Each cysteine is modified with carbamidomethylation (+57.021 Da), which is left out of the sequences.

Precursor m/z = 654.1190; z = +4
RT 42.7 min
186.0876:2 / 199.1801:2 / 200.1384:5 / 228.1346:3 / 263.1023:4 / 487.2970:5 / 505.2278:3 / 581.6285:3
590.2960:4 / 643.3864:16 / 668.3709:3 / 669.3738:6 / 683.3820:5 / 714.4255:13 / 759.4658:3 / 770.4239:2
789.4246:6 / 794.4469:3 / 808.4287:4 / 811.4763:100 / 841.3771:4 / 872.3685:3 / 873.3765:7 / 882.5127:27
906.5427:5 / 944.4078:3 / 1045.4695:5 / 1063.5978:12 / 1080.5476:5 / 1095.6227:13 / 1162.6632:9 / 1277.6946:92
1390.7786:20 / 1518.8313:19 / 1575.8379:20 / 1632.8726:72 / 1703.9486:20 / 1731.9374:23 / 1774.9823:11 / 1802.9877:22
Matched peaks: int. QG (186.0876), int. VGA (228.1346), y4 (487.2970), y6 (643.3864), y7 (714.4255), y8-NH3 (794.4469), b16-NH3(2+) (808.4287), y8 (811.4763), y9 (882.5127), b10 (1063.5978), y12 (1095.6227), b11 (1162.6632), b12 (1277.6946), b13 (1390.7786), b14 (1518.8313), b16 (1632.8726), a17 (1703.9486), b17 (1731.9374), a18 (1774.9823), b18 (1802.9877)
Assignment: ERRPSVGAPLVDIQGGVAPAGVSRPK
Confidence in the match: 90%
Next best: none in contention
Chemical formula: C113H193N37O34
Matched intensity: 83%
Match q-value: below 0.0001
Residues the ladder does not order: E1-L10, G21-V22, S23-K26

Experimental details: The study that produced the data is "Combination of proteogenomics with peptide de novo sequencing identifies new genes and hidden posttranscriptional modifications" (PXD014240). Taxon: Sordaria macrospora. Peptides were generated by digestion with trypsin.